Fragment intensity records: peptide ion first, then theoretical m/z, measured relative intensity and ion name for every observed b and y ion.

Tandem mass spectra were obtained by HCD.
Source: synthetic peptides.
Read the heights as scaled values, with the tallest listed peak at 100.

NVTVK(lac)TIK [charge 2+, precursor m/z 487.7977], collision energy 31
> 147.113,24 y1
> 214.119,30 b2
> 260.197,25 y2
> 281.184,1 y4++
> 315.166,4 b3
> 330.718,1 y5++
> 361.245,14 y3
> 381.242,2 y6++
> 430.776,1 y7++
> 561.361,23 y4
> 614.351,1 b5
> 660.429,21 y5
> 715.398,1 b6
> 761.477,100 y6
> 860.545,2 y7

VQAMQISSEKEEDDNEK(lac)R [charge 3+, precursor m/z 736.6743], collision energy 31
> 175.119,63 y1
> 228.134,91 b2
> 299.171,100 b3
> 367.177,2 y5++
> 375.235,12 y2
> 430.212,10 b4
> 504.278,2 y3
> 558.270,11 b5
> 616.303,3 b11++
> 617.781,4 y9++
> 618.321,27 y4
> 671.354,15 b6
> 682.302,23 y10++
> 725.818,3 y11++
> 733.348,13 y5
> 758.387,3 b7
> 769.334,71 y12++
> 825.876,19 y13++
> 848.374,15 y6
> 889.906,17 y14++
> 955.426,81 y15++
> 977.417,22 y7
> 990.944,61 y16++
> 1054.974,6 y17++
> 1106.460,47 y8
> 1234.555,28 y9
> 1450.629,13 y11
> 1537.661,14 y12

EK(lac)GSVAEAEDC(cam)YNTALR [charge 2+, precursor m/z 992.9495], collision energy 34
> 175.119,100 y1
> 288.203,19 y2
> 330.166,56 b2
> 359.240,11 y3
> 387.187,39 b3
> 460.288,22 y4
> 474.219,11 b4
> 574.331,28 y5
> 737.394,12 y6

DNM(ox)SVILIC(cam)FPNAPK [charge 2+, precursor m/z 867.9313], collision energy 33
> 147.113,15 y1
> 230.077,24 b2
> 244.166,35 y2
> 315.203,11 y3
> 377.113,50 b3
> 429.246,6 y4
> 464.145,21 b4
> 526.298,100 y5
> 563.213,13 b5
> 673.367,37 y6
> 676.297,10 b6
> 789.381,7 b7

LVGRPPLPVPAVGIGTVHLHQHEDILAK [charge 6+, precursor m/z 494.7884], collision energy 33
> 147.113,33 y1
> 213.160,58 b2
> 218.150,21 y2
> 310.698,6 b6++
> 331.234,20 y3
> 367.240,22 b7++
> 413.227,9 y7++
> 415.766,87 b8++
> 444.318,10 y4
> 465.300,41 b9++
> 477.256,11 y8++
> 480.597,7 y12+++
> 513.827,18 b10++
> 533.286,53 y14+++
> 545.786,8 y9++
> 549.345,19 b11++
> 559.345,12 y5
> 570.981,15 y15+++
> 589.988,33 y16+++
> 602.328,16 y10++
> 620.388,16 b6
> 670.857,33 y11++
> 679.041,12 y19+++
> 720.391,16 y12++
> 733.472,72 b7
> 770.915,16 y13++
> 799.426,100 y14++
> 825.446,12 y7
> 855.968,9 y15++
> 884.479,37 y16++
> 929.593,56 b9
> 934.013,11 y17++
> 1090.564,12 y9

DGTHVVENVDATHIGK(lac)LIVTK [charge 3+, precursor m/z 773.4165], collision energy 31
> 147.113,100 y1
> 173.056,2 b2
> 248.160,78 y2
> 274.103,7 b3
> 347.229,37 y3
> 411.162,46 b4
> 460.313,11 y4
> 510.231,58 b5
> 573.397,3 y5
> 591.366,10 y10++
> 609.299,41 b6
> 738.342,30 b7
> 830.535,26 y7
> 852.385,2 b8
> 855.475,3 y15++
> 943.619,28 y8
> 1073.597,1 y19++
> 1080.678,13 y9
> 1086.568,2 b20++
> 1181.725,12 y10

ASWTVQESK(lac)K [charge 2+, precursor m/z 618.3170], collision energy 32
> 147.113,28 y1
> 345.156,13 b3
> 346.185,2 y5++
> 347.229,18 y2
> 395.719,2 y6++
> 434.261,44 y3
> 446.203,16 b4
> 539.282,10 y8++
> 545.272,15 b5
> 563.304,32 y4
> 691.362,73 y5
> 790.430,77 y6
> 802.373,1 b7
> 889.405,1 b8
> 891.478,100 y7
> 1077.557,19 y8
> 1164.589,2 y9

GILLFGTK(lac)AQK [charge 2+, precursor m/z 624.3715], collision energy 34
> 147.113,8 y1
> 171.113,47 b2
> 275.171,6 y2
> 284.197,68 b3
> 346.208,16 y3
> 397.281,6 b4
> 426.235,6 y7++
> 539.319,3 y9++
> 546.325,11 y4
> 647.372,10 y5
> 704.394,65 y6
> 851.462,100 y7
> 964.546,37 y8
> 1077.630,10 y9

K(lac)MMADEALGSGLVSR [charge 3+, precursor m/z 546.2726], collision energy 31
> 175.119,72 y1
> 237.655,2 y4++
> 262.151,11 y2
> 332.164,7 b2
> 361.219,31 y3
> 389.659,4 b6++
> 394.735,2 y8++
> 425.178,6 b7++
> 463.204,6 b3
> 474.303,14 y4
> 481.720,6 b8++
> 510.230,1 b9++
> 531.325,47 y5
> 534.241,9 b4
> 553.746,2 b10++
> 618.357,23 y6
> 649.268,10 b5
> 675.378,100 y7
> 731.849,1 b14++
> 778.311,18 b6
> 788.462,19 y8
> 849.348,24 b7
> 859.500,5 y9
> 1106.486,4 b10
> 1276.591,1 b12